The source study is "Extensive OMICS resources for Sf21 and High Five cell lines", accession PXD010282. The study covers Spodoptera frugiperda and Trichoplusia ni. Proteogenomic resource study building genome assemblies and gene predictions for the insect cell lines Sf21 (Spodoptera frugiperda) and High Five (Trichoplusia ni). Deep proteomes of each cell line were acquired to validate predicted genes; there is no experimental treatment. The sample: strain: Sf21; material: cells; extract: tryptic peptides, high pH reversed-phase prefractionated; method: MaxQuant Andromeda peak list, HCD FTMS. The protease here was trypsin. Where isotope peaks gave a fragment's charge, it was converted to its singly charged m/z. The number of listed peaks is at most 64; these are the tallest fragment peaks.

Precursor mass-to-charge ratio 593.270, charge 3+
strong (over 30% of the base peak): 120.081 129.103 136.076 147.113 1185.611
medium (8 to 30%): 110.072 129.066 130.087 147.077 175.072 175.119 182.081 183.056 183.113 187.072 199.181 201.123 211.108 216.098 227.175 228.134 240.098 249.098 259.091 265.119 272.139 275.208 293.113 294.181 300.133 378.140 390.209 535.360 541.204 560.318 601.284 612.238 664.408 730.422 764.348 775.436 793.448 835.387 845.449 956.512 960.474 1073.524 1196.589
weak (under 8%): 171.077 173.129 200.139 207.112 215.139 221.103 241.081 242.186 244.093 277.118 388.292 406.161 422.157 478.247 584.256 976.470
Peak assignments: 147.113 y1 +K, 275.208 y2 +K, 388.292 y3 +I, 535.360 y4 +F, 664.408 y5 +E, 793.448 y6 +E, 956.512 y7 +Y, 175.072 b2 +SS, 129.103 y1-H2O, 130.087 y1-NH3, 775.436 y6-H2O, 1196.589 y9-NH3, 147.077 a2, 406.161 EEF internal, 422.157 EYE internal, 120.081 immonium F, 136.076 immonium Y
ID: SSM(+15.99)NEQEYEEFIKK [very high, 99%]
Mods: oxidation on M3; Molecular formula: C76H116N18O29S; Share of listed intensity explained: 40%